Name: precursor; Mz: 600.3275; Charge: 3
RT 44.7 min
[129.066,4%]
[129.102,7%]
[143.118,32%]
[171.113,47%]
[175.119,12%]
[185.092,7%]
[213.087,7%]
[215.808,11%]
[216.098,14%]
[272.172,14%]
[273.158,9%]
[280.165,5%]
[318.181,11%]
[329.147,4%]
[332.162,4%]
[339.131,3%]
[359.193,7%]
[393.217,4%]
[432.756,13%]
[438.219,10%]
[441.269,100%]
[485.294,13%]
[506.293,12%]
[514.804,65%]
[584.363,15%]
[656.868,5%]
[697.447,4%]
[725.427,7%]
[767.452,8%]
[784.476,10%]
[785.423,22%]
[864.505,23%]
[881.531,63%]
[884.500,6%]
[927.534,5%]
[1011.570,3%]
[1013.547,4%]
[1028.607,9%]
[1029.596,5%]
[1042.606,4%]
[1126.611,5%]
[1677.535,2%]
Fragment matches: 175.119 is y1 +R | 785.423 is y6 | 393.217 is y6^2 | 884.500 is y7 +V | 1013.547 is y8 +E | 1126.611 is y9 +L | 656.868 is y11^2 +SV | 216.098 is b2 +TN
Putative peptide: TNASISVLEVPKEQQR [probable]
Mods: none
Formula: C76H131N23O27
Theoretical neutral mass: 1797.9585 Da
Share of listed intensity explained: 12%
Cleavages seen: 7 of 15
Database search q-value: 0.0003

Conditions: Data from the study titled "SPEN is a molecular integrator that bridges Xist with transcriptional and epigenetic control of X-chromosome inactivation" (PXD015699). The sample derives from Mus musculus. Nuclear extracts from 50 million cells, sonication and Benzonase digestion, overnight GFP-trap magnetic agarose immunoprecipitation, five washes. Sample conditions: material: nuclear extract; extract: GFP-trap immunoprecipitate. The digestion used trypsin. Measured on Q Exactive HF-X (HCD).